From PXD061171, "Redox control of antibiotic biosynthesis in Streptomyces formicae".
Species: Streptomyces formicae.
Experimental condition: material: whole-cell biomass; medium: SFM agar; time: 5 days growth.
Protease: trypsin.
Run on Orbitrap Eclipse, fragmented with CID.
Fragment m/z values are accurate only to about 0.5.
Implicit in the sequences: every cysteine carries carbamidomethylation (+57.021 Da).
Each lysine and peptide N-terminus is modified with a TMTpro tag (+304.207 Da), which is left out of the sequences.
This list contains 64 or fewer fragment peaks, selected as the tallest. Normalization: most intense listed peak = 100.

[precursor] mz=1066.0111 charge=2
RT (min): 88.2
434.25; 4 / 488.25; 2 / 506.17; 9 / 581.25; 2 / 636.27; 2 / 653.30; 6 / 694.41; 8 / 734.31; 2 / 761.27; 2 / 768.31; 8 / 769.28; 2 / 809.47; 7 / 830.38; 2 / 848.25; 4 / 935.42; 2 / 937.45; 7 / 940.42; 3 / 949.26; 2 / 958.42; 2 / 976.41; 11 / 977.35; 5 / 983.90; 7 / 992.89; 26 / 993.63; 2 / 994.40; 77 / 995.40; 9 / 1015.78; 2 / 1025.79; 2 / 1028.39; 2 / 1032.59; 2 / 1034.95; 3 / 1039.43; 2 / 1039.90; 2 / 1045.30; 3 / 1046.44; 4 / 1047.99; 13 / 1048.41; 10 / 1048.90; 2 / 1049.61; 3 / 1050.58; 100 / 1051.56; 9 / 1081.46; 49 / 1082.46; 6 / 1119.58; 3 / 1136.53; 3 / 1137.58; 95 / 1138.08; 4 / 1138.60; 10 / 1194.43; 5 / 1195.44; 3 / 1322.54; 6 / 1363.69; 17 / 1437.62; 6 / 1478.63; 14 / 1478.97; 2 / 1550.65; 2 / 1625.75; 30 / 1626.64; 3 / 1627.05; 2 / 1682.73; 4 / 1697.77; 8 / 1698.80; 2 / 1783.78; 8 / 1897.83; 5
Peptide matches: {"EFLDQISPEDFGTNSQ": "very high"}
PTMs: only the fixed ones; Calculated mass: 2130.0078 Da; Bond coverage: 13 of 15; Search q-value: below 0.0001; Protein match: BFN domain-containing protein (KY5_1111c, A0A291Q334); Species: Streptomyces formicae; Order taken from the database: P8-E9, S15-Q16
Peak annotations:
b1 434.25
y5 506.17
b2 581.25
y6-NH3 636.27
y6 653.30
b3 694.41
y7 768.31
y7 13C 769.28
b4 809.47
b5 937.45
y9-H2O 976.41
y9 994.40
y9 13C 995.40
b6-H2O 1032.59
b6 1050.58
b6 13C 1051.56
y10 1081.46
y10 13C 1082.46
b7-H2O 1119.58
b7 1137.58
y11 1194.43
y11 13C 1195.44
y12 1322.54
b9 1363.69
y13 1437.62
b10 1478.63
y14 1550.65
b11 1625.75
b11 13C 1626.64
b12 1682.73
y15 1697.77
y15 13C 1698.80
b13 1783.78
b14 1897.83